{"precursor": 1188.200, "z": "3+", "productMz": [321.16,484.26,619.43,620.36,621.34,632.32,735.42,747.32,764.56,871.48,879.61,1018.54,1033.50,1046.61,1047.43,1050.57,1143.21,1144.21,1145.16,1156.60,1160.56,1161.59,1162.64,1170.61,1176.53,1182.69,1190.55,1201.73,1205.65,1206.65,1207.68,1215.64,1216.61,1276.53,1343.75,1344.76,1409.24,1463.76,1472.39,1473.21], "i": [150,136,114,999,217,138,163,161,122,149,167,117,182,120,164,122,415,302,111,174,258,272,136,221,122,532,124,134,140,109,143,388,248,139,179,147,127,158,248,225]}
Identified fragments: nothing assigned
Possible sequences: no peptide assigned
Precursor neutral mass: 3561.578 Da

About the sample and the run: Species sampled: Homo sapiens. The spectra were recorded on Orbitrap Fusion. The fragment scans are low resolution (about ±0.5 m/z).